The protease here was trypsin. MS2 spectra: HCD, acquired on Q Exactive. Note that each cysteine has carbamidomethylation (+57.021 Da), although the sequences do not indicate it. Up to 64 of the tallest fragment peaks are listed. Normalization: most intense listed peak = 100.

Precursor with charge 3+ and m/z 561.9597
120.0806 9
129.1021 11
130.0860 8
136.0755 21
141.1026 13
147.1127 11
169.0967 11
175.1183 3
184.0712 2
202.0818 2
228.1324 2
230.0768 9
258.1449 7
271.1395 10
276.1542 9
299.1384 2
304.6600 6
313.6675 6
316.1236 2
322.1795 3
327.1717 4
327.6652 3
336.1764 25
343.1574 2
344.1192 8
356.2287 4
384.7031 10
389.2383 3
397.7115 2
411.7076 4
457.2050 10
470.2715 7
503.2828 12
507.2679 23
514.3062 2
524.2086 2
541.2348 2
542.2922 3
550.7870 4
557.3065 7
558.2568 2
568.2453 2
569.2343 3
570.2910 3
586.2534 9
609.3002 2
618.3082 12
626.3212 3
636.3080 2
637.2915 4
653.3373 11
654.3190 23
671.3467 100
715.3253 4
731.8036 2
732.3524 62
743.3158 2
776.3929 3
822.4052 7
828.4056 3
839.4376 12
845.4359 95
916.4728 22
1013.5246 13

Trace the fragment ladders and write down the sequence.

Given a precursor m/z of 561.9597 and a charge of 3+, the neutral mass equals 1682.857 Da.

y-ion series, C-terminus onward, starting at 19.018 (water plus a proton):
y1 147.1127: +128.0949 = K
y2 276.1542: +129.0415 = E
y3 389.2383: +113.0841 = L/I
y4 503.2828: +114.0445 = N
y5 618.3082: +115.0254 = D
y6 732.3524: +114.0442 = N
y7 845.4359: +113.0835 = L/I
y8 916.4728: +71.0369 = A
y9 1013.5246: +97.0518 = P
Gap from the last y ion to MH+: 670.34 = a gap that this step does not resolve

b series from the N-terminal end, starting value H+ (1.007):
b? 356.2287: +355.2214 = a gap that this step does not resolve
b? 470.2715: +114.0428 = N
b? 557.3065: +87.0350 = S
b? 671.3467: +114.0402 = N
b? 839.4376: +168.0909 = possibly A + P

Sequence with mass gaps: <gap 355.2214>NSNPALNDNLEK. L = Leu or Ile.

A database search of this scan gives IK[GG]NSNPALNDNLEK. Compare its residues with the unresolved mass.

The gap of 355.2214 is IK[GG], calculated 355.222.
Peptide mass: 1682.859 Da (calculated).

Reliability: 99%
Ion assignments:
m/z 147.1127: y1
m/z 276.1542: y2
m/z 389.2383: y3
m/z 503.2828: y4
m/z 618.3082: y5
m/z 732.3524: y6
m/z 845.4359: y7
m/z 916.4728: y8
m/z 1013.5246: y9
m/z 507.2679: y9++
m/z 356.2287: b2
m/z 470.2715: b3
m/z 557.3065: b4
m/z 671.3467: b5
m/z 336.1764: b5++
m/z 384.7031: b6++
m/z 839.4376: b7
m/z 129.1021: y1-H2O
m/z 130.0860: y1-NH3
m/z 258.1449: y2-H2O
m/z 715.3253: y6-NH3
m/z 828.4056: y7-NH3
m/z 653.3373: b5-H2O
m/z 654.3190: b5-NH3
m/z 327.1717: b5-H2O++
m/z 327.6652: b5-NH3++
m/z 822.4052: b7-NH3
m/z 411.7076: b7-NH3++
m/z 141.1026: int. PA-CO
m/z 169.0967: int. PA
m/z 184.0712: int. NS-H2O
m/z 202.0818: int. NS
m/z 228.1324: int. LN
m/z 230.0768: int. ND
m/z 316.1236: int. NSN
m/z 344.1192: int. NDN
m/z 457.2050: int. LNDN